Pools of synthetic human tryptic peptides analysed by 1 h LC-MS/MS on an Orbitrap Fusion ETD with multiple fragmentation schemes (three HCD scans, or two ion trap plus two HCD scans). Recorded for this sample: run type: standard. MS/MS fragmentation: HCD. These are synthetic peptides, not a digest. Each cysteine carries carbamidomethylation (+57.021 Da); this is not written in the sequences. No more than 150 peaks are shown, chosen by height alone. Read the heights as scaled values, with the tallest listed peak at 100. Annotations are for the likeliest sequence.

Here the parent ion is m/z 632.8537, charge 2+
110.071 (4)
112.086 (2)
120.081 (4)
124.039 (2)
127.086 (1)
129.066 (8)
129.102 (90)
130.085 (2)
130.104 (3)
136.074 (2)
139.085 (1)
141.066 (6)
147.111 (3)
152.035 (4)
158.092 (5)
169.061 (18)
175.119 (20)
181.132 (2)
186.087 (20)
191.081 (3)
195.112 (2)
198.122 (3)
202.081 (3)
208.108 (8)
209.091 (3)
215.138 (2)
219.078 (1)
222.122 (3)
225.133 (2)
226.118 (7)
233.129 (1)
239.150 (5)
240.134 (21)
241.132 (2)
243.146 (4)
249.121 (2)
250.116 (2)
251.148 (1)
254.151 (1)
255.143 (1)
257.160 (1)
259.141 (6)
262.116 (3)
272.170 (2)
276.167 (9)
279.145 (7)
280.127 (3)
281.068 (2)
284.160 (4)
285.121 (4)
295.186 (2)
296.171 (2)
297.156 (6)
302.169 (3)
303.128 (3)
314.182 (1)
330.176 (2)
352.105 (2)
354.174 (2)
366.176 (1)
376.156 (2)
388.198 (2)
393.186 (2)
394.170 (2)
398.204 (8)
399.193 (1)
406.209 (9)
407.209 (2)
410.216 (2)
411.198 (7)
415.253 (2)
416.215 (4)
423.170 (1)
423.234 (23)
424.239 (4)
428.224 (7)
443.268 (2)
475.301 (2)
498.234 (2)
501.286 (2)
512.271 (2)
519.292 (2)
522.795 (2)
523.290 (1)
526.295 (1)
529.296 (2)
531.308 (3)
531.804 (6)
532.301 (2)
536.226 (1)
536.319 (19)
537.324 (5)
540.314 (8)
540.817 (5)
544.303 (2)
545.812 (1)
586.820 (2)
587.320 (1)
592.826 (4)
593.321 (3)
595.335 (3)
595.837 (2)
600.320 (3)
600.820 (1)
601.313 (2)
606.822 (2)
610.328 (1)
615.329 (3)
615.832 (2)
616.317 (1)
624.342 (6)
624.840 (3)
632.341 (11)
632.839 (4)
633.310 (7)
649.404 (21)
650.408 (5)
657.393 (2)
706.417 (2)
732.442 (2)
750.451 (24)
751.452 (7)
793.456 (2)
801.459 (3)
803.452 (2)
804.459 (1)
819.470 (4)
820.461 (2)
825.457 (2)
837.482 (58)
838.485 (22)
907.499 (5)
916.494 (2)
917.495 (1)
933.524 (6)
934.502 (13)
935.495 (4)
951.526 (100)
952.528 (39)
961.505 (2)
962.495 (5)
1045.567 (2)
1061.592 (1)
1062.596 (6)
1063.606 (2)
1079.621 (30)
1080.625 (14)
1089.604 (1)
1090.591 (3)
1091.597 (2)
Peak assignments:
* 175.12 = y1 +R
* 276.17 = y2 +T
* 423.23 = y3 +F
* 536.32 = y4 +I
* 649.40 = y5 +L
* 750.45 = y6 +T
* 837.48 = y7 +S
* 951.53 = y8 +N
* 1079.62 = y9 +K
* 540.31 = y9++
* 186.09 = b2 +GQ
* 314.18 = b3 +K
* 428.22 = b4 +N
* 1090.59 = b10
* 259.14 = y2-NH3
* 406.21 = y3-NH3
* 519.29 = y4-NH3
* 732.44 = y6-H2O
* 819.47 = y7-H2O
* 820.46 = y7-NH3
* 933.52 = y8-H2O
* 934.50 = y8-NH3
* 1062.60 = y9-NH3
* 531.31 = y9-H2O++
* 531.80 = y9-NH3++
* 595.34 = y10-H2O++
* 169.06 = b2-NH3
* 296.17 = b3-H2O
* 297.16 = b3-NH3
* 410.22 = b4-H2O
* 411.20 = b4-NH3
* 498.23 = b5-NH3
* 158.09 = a2
* 624.34 = prec-NH3++
* 202.08 = int. NS
* 215.14 = int. TL
* 243.15 = int. KN
* 249.12 = int. FT
* 257.16 = int. QK
* 284.16 = int. STL-H2O
* 285.12 = int. NST-H2O
* 302.17 = int. STL
* 303.13 = int. NST
* 330.18 = int. KNS
* 415.25 = int. STLI
* 416.22 = int. NSTL
* 112.09 = Imm-R-NH3
* 120.08 = Imm-F
* 407.21 = y3-NH3 isotope
* 424.24 = y3 isotope
* 537.32 = y4 isotope
* 540.82 = y9++ isotope
* 595.84 = y10-H2O++ isotope
* 624.84 = prec-NH3++ isotope
* 650.41 = y5 isotope
* 751.45 = y6 isotope
* 838.49 = y7 isotope
* 952.53 = y8 isotope
* 1063.61 = y9-NH3 isotope
* 1080.63 = y9 isotope
* 1091.60 = b10 isotope
Sequence: GQKNSTLIFTR - 99%
Mods: none
Chemical formula: C55H93N17O17
Calculated monoisotopic mass: 1263.6935 Da
Error: -0.5 ppm
Backbone bonds with an ion: 9 of 10
Precursor neutral mass: 1263.693 Da
Order taken from the database: G1-Q2